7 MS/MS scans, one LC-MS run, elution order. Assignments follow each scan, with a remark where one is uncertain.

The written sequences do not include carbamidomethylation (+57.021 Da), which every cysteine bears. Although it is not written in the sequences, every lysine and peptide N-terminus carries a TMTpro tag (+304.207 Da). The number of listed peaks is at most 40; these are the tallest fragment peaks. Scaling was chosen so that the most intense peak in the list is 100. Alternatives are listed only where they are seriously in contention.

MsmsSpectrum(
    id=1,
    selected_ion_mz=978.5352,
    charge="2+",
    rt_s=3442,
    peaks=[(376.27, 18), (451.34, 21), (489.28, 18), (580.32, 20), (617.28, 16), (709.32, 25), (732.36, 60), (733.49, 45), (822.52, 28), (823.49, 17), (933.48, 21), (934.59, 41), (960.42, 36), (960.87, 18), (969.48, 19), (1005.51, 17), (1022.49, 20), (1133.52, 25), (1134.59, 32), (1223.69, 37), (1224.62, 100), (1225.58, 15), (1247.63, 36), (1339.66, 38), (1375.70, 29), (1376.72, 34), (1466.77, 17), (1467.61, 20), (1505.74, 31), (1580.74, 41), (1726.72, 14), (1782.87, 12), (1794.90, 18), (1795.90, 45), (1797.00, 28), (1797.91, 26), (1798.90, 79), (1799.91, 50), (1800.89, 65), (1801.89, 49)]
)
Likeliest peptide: ALQDSN(+0.98)AELEEK
Probability correct: 90%
Runners-up: -
Fragment assignments: 1224.62 -> y8, 732.36 -> b4, 934.59 -> b6, 1580.74 -> y11, 1339.66 -> y9, 1247.63 -> b9, 1376.72 -> b10, 1134.59 -> b8, 1505.74 -> b11, 822.52 -> y4, 709.32 -> y3, 933.48 -> y5-H2O, 451.34 -> y1, 1022.49 -> y6, 580.32 -> y2, 1467.61 -> y10, 969.48 -> precursor-H2O 2+, 489.28 -> b2, 376.27 -> b1, 823.49 -> y4 13C, 1005.51 -> b7, 617.28 -> b3, 1225.58 -> y8 13C

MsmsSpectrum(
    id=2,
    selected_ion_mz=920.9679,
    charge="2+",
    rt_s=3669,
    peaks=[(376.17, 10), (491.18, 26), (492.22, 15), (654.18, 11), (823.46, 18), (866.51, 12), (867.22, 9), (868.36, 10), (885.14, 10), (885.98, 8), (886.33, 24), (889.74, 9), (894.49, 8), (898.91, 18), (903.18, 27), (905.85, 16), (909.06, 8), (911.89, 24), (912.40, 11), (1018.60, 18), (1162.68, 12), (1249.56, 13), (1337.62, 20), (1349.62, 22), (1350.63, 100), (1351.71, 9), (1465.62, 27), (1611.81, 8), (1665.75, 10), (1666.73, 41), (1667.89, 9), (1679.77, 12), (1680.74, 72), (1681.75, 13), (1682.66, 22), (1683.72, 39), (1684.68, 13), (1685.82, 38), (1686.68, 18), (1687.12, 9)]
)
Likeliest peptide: ADTSGSPSLSELTDR with an M+1 precursor
Probability correct: 60%
Runners-up: -
Fragment assignments: 491.18 -> b2, 1349.62 -> y13, 823.46 -> b6, 1665.75 -> b14, 376.17 -> b1

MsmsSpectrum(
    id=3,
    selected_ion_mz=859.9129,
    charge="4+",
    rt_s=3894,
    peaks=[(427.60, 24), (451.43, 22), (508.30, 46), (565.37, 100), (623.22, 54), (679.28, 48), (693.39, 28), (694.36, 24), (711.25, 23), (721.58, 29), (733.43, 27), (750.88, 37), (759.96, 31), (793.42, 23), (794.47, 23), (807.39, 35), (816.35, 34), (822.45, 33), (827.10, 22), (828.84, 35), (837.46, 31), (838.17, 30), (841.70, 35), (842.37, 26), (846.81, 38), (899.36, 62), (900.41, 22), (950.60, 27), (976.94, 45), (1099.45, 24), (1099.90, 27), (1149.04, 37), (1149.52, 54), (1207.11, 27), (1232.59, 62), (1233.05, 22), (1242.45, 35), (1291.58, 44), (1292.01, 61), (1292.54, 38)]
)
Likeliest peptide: M(+15.99)ACTDPYDFDGDGKVDAVCEGGK with an M+1 precursor
Probability correct: 99%
Runners-up: -
Fragment assignments: 565.37 -> y3, 899.36 -> b5, 1292.01 -> b18 2+, 1149.52 -> b15 2+, 508.30 -> y2, 1242.45 -> b17 2+, 759.96 -> y16 3+, 721.58 -> y15 3+, 1099.90 -> b14 2+, 950.60 -> y13 2+, 427.60 -> y5 2+, 711.25 -> b9 2+, 900.41 -> b5 13C, 451.43 -> y1, 1233.05 -> b17-H2O 2+

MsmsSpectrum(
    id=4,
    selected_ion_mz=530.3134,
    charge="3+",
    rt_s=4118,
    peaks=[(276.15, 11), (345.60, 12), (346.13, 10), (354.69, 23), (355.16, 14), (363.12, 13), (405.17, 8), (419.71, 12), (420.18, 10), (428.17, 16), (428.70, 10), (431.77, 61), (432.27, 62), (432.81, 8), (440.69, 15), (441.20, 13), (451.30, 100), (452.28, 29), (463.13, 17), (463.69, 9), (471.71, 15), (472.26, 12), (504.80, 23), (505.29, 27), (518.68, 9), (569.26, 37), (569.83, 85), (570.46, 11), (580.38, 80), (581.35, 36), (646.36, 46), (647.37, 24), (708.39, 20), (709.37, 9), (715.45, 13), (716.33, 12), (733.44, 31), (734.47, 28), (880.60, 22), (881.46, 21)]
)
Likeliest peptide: EVISFQEK with an M+1 precursor
Probability correct: 99%
Runners-up: -
Fragment assignments: 451.30 -> y1, 580.38 -> y2, 431.77 -> b5-H2O 2+, 646.36 -> b3, 569.26 -> b7 2+, 581.35 -> y2 13C, 733.44 -> b4, 452.28 -> y1 13C, 647.37 -> b3 13C, 354.69 -> y3 2+, 504.80 -> b6 2+, 880.60 -> b5, 708.39 -> y3, 428.17 -> y4 2+, 440.69 -> b5 2+, 471.71 -> y5 2+, 715.45 -> b4-H2O, 709.37 -> y3 13C

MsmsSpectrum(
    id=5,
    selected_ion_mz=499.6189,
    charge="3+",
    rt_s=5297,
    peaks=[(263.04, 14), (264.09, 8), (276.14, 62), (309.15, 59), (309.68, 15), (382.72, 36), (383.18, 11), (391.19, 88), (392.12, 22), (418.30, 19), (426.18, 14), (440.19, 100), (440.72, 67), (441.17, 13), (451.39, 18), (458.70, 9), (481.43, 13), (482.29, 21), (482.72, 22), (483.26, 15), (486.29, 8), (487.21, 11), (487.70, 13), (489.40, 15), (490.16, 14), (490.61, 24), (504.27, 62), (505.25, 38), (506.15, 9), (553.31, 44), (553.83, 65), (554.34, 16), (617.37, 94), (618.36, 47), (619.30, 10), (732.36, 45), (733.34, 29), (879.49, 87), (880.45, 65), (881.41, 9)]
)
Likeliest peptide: LAQ(+0.98)FDILDTR
Probability correct: 85%
Runners-up: -
Fragment assignments: 440.19 -> y7 2+, 617.37 -> y5, 391.19 -> y3, 879.49 -> y7, 553.83 -> b7 2+, 504.27 -> y4, 276.14 -> y2, 309.15 -> y5 2+, 732.36 -> y6, 392.12 -> y3 13C, 418.30 -> b1, 489.40 -> b2, 487.21 -> y4-NH3, 486.29 -> y4-H2O

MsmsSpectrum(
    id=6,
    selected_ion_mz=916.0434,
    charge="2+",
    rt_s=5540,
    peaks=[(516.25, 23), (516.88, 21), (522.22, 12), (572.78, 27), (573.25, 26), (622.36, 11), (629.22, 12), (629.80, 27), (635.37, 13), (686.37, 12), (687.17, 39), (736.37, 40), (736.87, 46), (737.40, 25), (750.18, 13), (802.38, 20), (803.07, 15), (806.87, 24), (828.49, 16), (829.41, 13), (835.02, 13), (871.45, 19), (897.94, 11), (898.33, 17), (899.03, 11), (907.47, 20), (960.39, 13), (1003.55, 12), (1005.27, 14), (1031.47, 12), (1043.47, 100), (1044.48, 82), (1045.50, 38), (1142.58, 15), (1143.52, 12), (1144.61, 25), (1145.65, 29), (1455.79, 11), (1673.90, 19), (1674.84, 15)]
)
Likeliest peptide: AALTLIDVAGQQIGR with an M+1 precursor
Probability correct: 55%
Runners-up: -
Fragment assignments: 828.49 -> y8

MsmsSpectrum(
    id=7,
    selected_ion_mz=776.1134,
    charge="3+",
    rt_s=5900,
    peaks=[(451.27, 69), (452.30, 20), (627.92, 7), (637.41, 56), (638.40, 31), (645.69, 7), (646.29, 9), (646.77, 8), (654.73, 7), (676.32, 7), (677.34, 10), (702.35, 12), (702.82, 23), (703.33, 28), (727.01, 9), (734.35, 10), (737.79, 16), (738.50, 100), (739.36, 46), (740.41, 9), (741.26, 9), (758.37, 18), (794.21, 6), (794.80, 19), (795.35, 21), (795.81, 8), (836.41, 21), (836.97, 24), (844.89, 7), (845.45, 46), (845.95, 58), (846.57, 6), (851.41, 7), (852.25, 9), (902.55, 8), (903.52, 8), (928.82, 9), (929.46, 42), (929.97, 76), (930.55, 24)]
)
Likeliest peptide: EEILLGSDELAITWK with an M+1 precursor
Probability correct: 90%
Runners-up: -
Fragment assignments: 738.50 -> y3, 451.27 -> y1, 637.41 -> y2, 845.45 -> b13 2+, 739.36 -> y3 13C, 702.82 -> b10 2+, 452.30 -> y1 13C, 794.80 -> b12 2+, 737.79 -> b11 2+, 646.29 -> b9 2+, 902.55 -> b5, 676.32 -> b3, 851.41 -> y4

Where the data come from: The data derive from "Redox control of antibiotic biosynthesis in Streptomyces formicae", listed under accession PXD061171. Sample species: Streptomyces formicae. Conditions of this sample: material: whole-cell biomass; medium: SFM agar; time: 5 days growth. Proteolytic enzyme: trypsin. Instrument used: Orbitrap Eclipse. Fragmentation used: CID. Fragment tolerance: 0.5 m/z.